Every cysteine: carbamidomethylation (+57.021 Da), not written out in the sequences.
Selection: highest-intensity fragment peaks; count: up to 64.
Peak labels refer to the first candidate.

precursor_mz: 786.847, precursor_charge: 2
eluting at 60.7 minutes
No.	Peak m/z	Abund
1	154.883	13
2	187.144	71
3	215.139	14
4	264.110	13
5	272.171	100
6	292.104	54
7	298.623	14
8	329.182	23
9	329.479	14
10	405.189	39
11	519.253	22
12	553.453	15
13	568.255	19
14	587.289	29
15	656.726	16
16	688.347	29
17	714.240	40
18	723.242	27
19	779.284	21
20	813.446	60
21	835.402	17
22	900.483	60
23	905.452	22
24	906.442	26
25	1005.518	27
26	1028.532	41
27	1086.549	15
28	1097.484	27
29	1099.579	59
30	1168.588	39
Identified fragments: {"187.144": "a2+", "215.139": "b2+", "272.171": "y2+", "329.182": "b3+", "587.289": "y4+", "688.347": "y5+", "835.402": "y6+", "1097.484": "y8+"}
Peptide matches:
1) TLNM(+15.99)DM(+15.99)FTWEPR (prob. 0.99)
Formula: C68H101N17O22S2; Matched intensity: 32%; Cleavages seen: 7 of 11; From protein: EGF-like repeat and discoidin I-like domain-containing protein 3 (Edil3, O35474); Residues: 343-354; Residues the ladder does not order: T1-L2, D5-M6, W9-E10, P11-R12

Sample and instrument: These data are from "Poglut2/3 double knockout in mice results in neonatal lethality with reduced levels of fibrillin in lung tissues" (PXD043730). The sample comes from Mus musculus. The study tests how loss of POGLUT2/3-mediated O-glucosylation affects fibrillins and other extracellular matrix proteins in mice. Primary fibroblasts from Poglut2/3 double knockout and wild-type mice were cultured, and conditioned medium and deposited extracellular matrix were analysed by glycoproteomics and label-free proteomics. Enzyme used for proteolysis: trypsin. The peptide ions were fragmented by HCD; the mass spectrometer was Q Exactive.